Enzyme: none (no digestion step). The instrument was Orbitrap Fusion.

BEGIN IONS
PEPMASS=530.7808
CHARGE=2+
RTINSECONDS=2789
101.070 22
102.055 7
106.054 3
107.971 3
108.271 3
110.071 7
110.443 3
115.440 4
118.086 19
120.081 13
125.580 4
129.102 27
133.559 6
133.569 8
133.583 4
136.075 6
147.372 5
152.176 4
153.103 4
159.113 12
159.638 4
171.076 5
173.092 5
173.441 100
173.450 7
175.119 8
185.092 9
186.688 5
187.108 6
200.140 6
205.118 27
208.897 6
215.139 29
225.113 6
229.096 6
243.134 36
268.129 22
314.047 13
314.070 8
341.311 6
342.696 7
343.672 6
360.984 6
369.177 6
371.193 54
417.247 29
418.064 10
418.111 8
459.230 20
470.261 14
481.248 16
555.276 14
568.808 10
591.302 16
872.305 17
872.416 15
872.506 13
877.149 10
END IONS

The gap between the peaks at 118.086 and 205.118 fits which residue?
The distance between the peaks is 87.032, which fits the residue mass of serine (S), 87.032.

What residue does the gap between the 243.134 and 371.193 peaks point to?
It works out to 128.059, which fits glutamine (Q) (residue mass 128.059).

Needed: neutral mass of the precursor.
That works out to 1059.547 Da: (m/z − 1.00728) × 2.

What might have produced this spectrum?
IEQVPSTTSV - 99%

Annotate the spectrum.
immonium Q (101.070) | immonium E (102.055) | y1 (118.086) | y2-H2O (187.108) | y2 (205.118) | a2 (215.139) | b2 (243.134) | b3 (371.193) | b4 (470.261) | y6 (591.302)

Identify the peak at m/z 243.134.
Peak m/z 243.134 -> b2: the first 2 residues (IE), charge 1+.